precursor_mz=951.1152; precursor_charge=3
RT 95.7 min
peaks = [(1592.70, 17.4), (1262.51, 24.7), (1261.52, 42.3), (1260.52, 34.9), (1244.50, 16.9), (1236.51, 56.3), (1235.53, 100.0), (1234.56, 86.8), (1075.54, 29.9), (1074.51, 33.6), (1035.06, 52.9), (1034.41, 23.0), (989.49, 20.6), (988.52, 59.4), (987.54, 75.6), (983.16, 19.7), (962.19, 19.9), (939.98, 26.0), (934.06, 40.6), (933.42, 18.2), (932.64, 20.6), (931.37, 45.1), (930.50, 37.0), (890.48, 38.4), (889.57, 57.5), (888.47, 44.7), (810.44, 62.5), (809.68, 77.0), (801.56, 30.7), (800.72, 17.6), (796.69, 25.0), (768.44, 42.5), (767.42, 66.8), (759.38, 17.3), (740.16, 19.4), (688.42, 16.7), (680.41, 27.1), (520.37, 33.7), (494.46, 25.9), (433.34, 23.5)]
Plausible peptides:
  [TMT6plex]-NSQEAEVSC[Carbamidomethyl]PFIDNTYSC[Carbamidomethyl]SGK[TMT6plex] [0.99]
Precursor error: +1.1 ppm; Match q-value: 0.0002; Neutral mass: 2850.324 Da; Order not shown by the fragments: N1-E4, P10-F11, D13-T15, G20-K21
Assignments: {"y2": 433.34, "b7^2": 494.46, "y3": 520.37, "y4": 680.41, "b4": 688.42, "b11^2": 740.16, "b5": 759.38, "y5": 767.42, "y5 M+1": 768.44, "b12^2": 796.69, "y12^2": 809.68, "b6": 888.47, "y13^2": 889.57, "y6": 930.50, "b7": 987.54, "b7 M+1": 988.52, "b8": 1074.51, "b9": 1234.56, "y9": 1260.52}

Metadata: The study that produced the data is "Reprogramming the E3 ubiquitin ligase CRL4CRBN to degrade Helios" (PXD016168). The sample was sourced from Homo sapiens. Enzyme: trypsin. Fragmentation was carried out by CID, with Orbitrap Fusion Lumos as the instrument. Fragment masses are of low resolution, good to about 0.5 m/z.